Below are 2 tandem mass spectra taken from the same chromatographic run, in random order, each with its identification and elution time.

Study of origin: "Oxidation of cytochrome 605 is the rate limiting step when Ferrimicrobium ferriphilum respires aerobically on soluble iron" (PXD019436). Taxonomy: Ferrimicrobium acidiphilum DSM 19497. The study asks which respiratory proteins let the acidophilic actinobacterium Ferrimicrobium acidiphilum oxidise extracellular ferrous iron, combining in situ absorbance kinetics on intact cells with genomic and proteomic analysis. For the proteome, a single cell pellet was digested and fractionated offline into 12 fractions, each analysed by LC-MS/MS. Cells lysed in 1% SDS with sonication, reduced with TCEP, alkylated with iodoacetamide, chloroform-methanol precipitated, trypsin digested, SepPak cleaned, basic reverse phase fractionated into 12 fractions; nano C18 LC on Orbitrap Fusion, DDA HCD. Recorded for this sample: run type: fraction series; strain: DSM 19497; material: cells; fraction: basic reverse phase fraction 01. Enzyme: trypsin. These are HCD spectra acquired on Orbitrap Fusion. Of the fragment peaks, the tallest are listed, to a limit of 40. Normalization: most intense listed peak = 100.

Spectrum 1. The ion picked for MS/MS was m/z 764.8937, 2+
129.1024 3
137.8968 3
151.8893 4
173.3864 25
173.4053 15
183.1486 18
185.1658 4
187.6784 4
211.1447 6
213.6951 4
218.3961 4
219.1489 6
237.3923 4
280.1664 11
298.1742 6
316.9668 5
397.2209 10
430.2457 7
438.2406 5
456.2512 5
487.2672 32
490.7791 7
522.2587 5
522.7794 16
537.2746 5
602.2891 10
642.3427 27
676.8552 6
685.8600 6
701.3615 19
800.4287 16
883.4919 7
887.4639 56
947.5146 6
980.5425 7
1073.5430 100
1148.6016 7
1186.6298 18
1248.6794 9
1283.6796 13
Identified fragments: {"129.1024": "y1-H2O", "183.1486": "int PI-CO", "211.1447": "int PI", "280.1664": "int SPI-H2O", "298.1742": "int SPI", "397.2209": "int PIW", "430.2457": "y3", "487.2672": "y4", "537.2746": "y9++", "602.2891": "y5", "642.3427": "y11++", "676.8552": "y12-H2O++", "685.8600": "y12++", "701.3615": "y6", "800.4287": "y7", "887.4639": "y8", "1073.5430": "y9", "1186.6298": "y10", "1283.6796": "y11"}
Sequence: ASSPIWSVVDGPWK, 99%
Recorded at 64.2 min

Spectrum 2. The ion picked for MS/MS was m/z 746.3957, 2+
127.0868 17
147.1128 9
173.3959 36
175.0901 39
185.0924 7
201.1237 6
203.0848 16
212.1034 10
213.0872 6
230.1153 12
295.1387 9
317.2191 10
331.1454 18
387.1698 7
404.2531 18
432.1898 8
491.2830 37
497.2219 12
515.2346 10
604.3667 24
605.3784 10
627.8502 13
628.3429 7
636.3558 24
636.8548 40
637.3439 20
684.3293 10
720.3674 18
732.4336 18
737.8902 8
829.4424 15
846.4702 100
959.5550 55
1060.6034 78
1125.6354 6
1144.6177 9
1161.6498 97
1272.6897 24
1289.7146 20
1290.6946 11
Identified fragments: {"147.1128": "y1", "175.0901": "a2", "201.1237": "int LS", "203.0848": "b2", "212.1034": "int QT-H2O", "230.1153": "int QT", "317.2191": "y3", "331.1454": "b3", "404.2531": "y4", "432.1898": "b4", "491.2830": "y5", "515.2346": "b5-H2O", "604.3667": "y6", "636.3558": "y12-H2O++", "636.8548": "y12-NH3++", "732.4336": "y7", "737.8902": "parent-NH3++", "829.4424": "y8-NH3", "846.4702": "y8", "959.5550": "y9", "1060.6034": "y10", "1144.6177": "y11-NH3", "1161.6498": "y11", "1272.6897": "y12-NH3", "1289.7146": "y12"}
Sequence: AMQTTINQLSSGLK, 99%
Recorded at 51.9 min